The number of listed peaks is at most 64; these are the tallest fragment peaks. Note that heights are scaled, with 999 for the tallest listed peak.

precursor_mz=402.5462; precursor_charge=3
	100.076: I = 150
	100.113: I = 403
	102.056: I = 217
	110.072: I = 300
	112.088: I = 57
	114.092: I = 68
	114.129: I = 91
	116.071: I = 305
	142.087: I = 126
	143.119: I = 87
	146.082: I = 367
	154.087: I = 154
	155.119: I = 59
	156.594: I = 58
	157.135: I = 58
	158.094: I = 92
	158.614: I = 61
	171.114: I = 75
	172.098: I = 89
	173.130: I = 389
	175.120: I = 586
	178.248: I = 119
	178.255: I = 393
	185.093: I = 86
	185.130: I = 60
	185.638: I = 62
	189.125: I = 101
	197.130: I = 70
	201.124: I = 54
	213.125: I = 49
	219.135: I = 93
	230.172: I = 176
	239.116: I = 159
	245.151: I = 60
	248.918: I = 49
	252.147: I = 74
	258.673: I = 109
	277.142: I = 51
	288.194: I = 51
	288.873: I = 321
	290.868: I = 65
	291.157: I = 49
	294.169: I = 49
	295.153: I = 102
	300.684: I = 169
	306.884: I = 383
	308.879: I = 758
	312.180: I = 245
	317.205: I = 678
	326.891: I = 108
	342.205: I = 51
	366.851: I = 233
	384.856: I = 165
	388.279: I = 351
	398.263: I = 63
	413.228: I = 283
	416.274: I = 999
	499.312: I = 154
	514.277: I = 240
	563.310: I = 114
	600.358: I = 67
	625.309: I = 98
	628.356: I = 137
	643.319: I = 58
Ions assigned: 416.274 = b2 | 317.205 = b1 | 175.120 = y1 | 388.279 = a2 | 110.072 = imm. H | 413.228 = y3 | 312.180 = y2 | 514.277 = y4 | 102.056 = imm. E | 230.172 = whole tag | 499.312 = b3-CH4SO | 628.356 = b4-CH4SO | 563.310 = b3 | 295.153 = y2-NH3 | 625.309 = y5-H2O | 158.094 = y1-NH3 | 398.263 = b2-H2O | 156.594 = y2^2 | 643.319 = y5 | 112.088 = imm. R-NH3 | 294.169 = y2-H2O
Best hit: (+229.16)-SVM(+15.99)ETTHR
Certainty: 99%
Competing matches: n/a
Modifications: a TMT 6/10/11-plex tag on the N-terminus and oxidation on M3; Monoisotopic mass: 1204.6073 Da; Precursor mass error: +7.8 ppm; Share of listed intensity explained: 44%; Bond coverage: 7 of 7; From protein: Phosphoribulokinase/uridine kinase (Dhaf_3054, B8G016); Species: Desulfitobacterium hafniense; Precursor neutral mass: 1204.617 Da

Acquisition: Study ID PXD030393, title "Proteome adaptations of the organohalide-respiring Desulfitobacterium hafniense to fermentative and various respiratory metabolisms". Source organism: Desulfitobacterium hafniense DCB-2. Conditions of this sample: strain: DCB-2; material: cells; extract: OFF-Gel peptide fraction; fraction: 11. Protease used: trypsin. Acquisition: HCD on Orbitrap Fusion Lumos.